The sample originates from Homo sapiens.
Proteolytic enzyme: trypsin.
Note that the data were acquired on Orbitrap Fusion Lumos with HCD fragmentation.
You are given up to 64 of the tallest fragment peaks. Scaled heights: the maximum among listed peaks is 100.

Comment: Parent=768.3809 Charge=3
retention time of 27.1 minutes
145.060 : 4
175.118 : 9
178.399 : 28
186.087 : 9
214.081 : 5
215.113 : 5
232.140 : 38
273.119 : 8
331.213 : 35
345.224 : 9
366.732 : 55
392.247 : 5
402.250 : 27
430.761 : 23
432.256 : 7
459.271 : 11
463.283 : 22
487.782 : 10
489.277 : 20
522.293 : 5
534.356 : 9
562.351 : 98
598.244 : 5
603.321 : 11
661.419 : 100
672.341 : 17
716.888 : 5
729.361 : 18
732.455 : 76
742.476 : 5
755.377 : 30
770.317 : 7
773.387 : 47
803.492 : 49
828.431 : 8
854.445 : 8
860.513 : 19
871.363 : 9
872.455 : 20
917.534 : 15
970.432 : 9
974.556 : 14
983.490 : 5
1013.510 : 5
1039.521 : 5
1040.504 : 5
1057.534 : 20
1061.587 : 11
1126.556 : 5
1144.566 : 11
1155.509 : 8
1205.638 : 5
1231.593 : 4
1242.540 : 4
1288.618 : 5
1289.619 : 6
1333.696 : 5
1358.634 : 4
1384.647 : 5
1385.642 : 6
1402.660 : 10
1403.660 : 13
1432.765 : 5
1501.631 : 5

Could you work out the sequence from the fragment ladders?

A precursor at m/z 768.3809 with charge 3+ means a neutral mass of 2302.121 Da.

Series: y; read from: C-terminus; start: water plus a proton (19.018):
y1 175.118: +156.100 = R
y2 232.140: +57.022 = G
y3 345.224: +113.084 = L/I
y4 432.256: +87.032 = S
y5 489.277: +57.021 = G
y6 603.321: +114.044 = N
y7 770.317: +166.996 = S(+79.97)
y8 871.363: +101.046 = T
y9 970.432: +99.069 = V
y11 1155.509: +185.077 = a gap (could be A + N, or G + Q, in either order)
y12 1242.540: +87.031 = S
MH+ exceeds the last y ion by 1060.59, corresponding to unidentified residues

Starting from a proton (1.007), the b series reads from the N-terminus:
b1 392.247: +391.240 = S with the terminal +304.21
b2 463.283: +71.036 = A
b3 562.351: +99.068 = V
b4 661.419: +99.068 = V
b5 732.455: +71.036 = A
b6 803.492: +71.037 = A
b7 860.513: +57.021 = G
b8 917.534: +57.021 = G
b9 974.556: +57.022 = G
b10 1061.587: +87.031 = S
b12 1205.638: +144.051 = a gap (could be G + S, in either order)
b13 1333.696: +128.058 = Q
b14 1432.765: +99.069 = V

From b 1205.638, y 1155.509 and the neutral mass: 57.01 = G

The matched peptide reads [+304.2071]-SAVVAAGGGSSGQVTS[+79.9663]NGSIGR and has a calculated mass of 2302.124 Da. The masses do not tell L from I, so that choice is not read from the ladders.

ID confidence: near certain
Ion assignments: 175.12 = y1 | 232.14 = y2 | 345.22 = y3 | 432.26 = y4 | 489.28 = y5 | 603.32 = y6 | 770.32 = y7 | 871.36 = y8 | 970.43 = y9 | 1155.51 = y11 | 1242.54 = y12 | 392.25 = b1 | 463.28 = b2 | 562.35 = b3 | 661.42 = b4 | 732.46 = b5 | 803.49 = b6 | 860.51 = b7 | 917.53 = b8 | 974.56 = b9 | 1061.59 = b10 | 1205.64 = b12 | 1333.70 = b13 | 1432.77 = b14 | 215.11 = y2-NH3 | 672.34 = y7-H3PO4 | 773.39 = y8-H3PO4 | 872.46 = y9-H3PO4 | 1057.53 = y11-H3PO4 | 1144.57 = y12-H3PO4 | 1231.59 = y13-H3PO4 | 1288.62 = y14-H3PO4 | 1402.66 = y16-H3PO4 | 534.36 = a3 | 145.06 = int GS | 186.09 = int GQ | 273.12 = int SGQ | 1289.62 = y14-H3PO4+i | 1403.66 = y16-H3PO4+i